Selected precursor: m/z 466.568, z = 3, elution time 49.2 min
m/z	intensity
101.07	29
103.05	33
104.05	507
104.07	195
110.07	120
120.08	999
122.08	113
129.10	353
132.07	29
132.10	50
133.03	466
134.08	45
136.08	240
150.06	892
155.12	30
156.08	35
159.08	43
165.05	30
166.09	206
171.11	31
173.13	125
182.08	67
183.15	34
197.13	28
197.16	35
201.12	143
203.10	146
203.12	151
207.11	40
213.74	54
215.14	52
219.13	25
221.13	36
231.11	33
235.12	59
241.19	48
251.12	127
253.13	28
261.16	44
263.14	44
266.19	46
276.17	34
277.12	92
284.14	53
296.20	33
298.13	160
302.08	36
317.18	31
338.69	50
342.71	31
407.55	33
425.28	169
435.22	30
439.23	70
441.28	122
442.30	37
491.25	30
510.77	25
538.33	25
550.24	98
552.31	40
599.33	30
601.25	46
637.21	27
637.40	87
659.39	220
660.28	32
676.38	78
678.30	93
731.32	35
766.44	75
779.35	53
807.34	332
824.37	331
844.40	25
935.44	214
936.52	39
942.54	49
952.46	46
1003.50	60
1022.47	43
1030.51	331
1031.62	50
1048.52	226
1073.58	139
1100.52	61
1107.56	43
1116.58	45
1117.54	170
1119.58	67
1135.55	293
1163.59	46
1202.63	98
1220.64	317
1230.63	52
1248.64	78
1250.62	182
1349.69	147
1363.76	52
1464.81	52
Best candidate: FMRDQEKLSLM
Estimated probability: 0.99
Elemental formula: C60H100N16O18S2; Calculated mass: 1396.6843 Da; Share of listed intensity explained: 48%; Protein: DNA-dependent protein kinase catalytic subunit (PRKDC, P78527); Observed mass: 1396.682 Da; Order not fixed by the main ion series: none
Fragment annotation: Imm-Q = 101.07 | Imm-M = 104.05 | Imm-F = 120.08 | y1 = 150.06 | internal-LS-CO = 173.13 | internal-LS = 201.12 | a2 = 251.12 | y2 = 263.14 | b3 = 435.22 | internal-KLSL = 442.30 | b4 = 550.24 | b5 = 678.30 | a6 = 779.35 | b6 = 807.34 | b7 = 935.44 | b8-H2O = 1030.51 | b8 = 1048.52 | a9 = 1107.56 | b9-H2O = 1117.54 | y9 = 1119.58 | b9 = 1135.55 | a10 = 1220.64 | b10-H2O = 1230.63 | b10 = 1248.64 | y10 = 1250.62

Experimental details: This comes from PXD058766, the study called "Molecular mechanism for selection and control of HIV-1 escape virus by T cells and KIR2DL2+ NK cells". Species in the dataset: Homo sapiens and Human immunodeficiency virus 1. Digestion enzyme: none used. What were the spectra measured on? Q Exactive HF.